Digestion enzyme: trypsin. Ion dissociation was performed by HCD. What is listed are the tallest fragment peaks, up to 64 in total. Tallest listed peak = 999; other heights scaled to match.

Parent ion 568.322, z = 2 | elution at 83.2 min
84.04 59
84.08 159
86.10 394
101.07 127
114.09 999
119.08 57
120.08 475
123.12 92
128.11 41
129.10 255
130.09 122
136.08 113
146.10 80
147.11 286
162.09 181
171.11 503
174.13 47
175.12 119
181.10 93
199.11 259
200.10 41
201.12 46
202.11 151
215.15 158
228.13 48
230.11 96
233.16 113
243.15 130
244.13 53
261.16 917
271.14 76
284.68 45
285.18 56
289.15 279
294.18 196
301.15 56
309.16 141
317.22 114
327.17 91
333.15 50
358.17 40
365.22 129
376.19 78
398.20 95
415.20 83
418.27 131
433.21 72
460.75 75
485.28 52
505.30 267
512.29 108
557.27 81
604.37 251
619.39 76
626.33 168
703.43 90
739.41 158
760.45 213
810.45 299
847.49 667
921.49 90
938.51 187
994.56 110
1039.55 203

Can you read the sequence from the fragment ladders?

For the precursor at m/z 568.322 in charge state 2+, the neutral mass is 1134.629 Da.

y ions: C-terminus first, starting mass water plus a proton (19.018):
y1 147.11: +128.09 = K
y3 317.22: +170.11 = maybe A + V, or G + L/I; order not shown
y4 418.27: +101.05 = T
y5 505.30: +87.03 = S
y6 604.37: +99.07 = V
y7 703.43: +99.06 = V
y8 760.45: +57.02 = G
y9 847.49: +87.04 = S
y10 994.56: +147.07 = F
Gap from the last y ion to MH+: 141.08 = V with the terminal +42.01

b-ion ladder, read starting at the N-terminus, from a single proton (1.007):
b2 289.15: +288.14 = maybe C(+57.02) + K; order not shown
b3 376.19: +87.04 = S
b4 433.21: +57.02 = G

Together the steps give (+42.01)-VFSGVVST[gap 170.11]K, with each open stretch written as its mass.

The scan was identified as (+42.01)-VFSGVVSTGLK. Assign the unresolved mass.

GL accounts for the 170.11 gap (calc. 170.106).
The whole peptide comes to 1134.628 Da, against 1134.629 measured.

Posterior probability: 85%
Labelled peaks: 114.09 = a1, 261.16 = a2, 847.49 = y9, 171.11 = internal GL, 120.08 = imm(F), 86.10 = imm(L/I), 147.11 = y1, 289.15 = b2, 505.30 = y5, 129.10 = y1-H2O, 604.37 = y6, 760.45 = y8, 84.08 = imm(K-NH3), 418.27 = y4, 130.09 = y1-NH3, 317.22 = y3, 994.56 = y10, 703.43 = y7, 415.20 = b4-H2O, 376.19 = b3, 271.14 = b2-H2O, 433.21 = b4, 244.13 = internal SGV, 358.17 = b3-H2O